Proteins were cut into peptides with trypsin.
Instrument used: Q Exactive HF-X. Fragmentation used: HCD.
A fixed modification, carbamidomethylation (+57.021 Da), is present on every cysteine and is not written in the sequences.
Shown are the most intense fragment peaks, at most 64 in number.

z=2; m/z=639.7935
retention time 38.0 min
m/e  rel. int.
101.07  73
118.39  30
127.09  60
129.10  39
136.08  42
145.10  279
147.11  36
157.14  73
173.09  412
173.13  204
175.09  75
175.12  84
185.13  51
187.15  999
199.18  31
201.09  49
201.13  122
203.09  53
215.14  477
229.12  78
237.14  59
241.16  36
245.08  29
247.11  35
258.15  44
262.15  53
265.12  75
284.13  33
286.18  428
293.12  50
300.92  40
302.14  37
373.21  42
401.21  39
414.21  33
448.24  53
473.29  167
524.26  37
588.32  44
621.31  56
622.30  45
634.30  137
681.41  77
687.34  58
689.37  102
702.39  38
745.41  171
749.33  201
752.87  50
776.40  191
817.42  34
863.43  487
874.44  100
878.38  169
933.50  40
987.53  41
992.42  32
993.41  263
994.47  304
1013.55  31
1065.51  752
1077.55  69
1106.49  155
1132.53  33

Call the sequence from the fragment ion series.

Taking the precursor at m/z 639.7935 with its charge of 2+, we get a neutral mass of 1277.572 Da.

Beginning at water plus a proton (19.018), read the y ions from the C-terminus:
y1 175.12: +156.10 = R
y2 262.15: +87.03 = S
y3 448.24: +186.09 = W
y? 634.30: +186.06 = a gap (could be W, or A + D, or E + G, in either order)
y? 749.33: +115.03 = possibly D
y? 878.38: +129.05 = E
y? 993.41: +115.03 = D
y? 1106.49: +113.08 = L/I
How far from the last y ion to MH+? 172.09 = a gap (could be A + T, in either order)

The b ladder begins at 1.007 (a proton) and is read from the N-terminus:
b2 173.09: +172.08 = a gap (could be A + T, in either order)
b3 286.18: +113.09 = L/I
b4 401.21: +115.03 = D

Combined: [gap 172.08]LDE[gap 115.03][gap 186.06]WSR. These steps give only the mass of each gap. L is written for L/I.

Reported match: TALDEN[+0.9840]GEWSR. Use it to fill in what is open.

TA accounts for the 172.08 gap (calc. 172.085).
N[+0.9840] accounts for the 115.03 gap (calc. 115.027).
GE accounts for the 186.06 gap (calc. 186.064).
Whole peptide: calculated 1277.552 Da, measured 1277.572.

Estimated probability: 99%
Labelled peaks:
- a2, 145.10
- b2, 173.09
- y1, 175.12
- y2, 262.15
- b3, 286.18
- a4, 373.21
- b4, 401.21
- y3, 448.24
- y5, 634.30
- y6, 749.33
- y7, 878.38
- y8, 993.41
- y9, 1106.49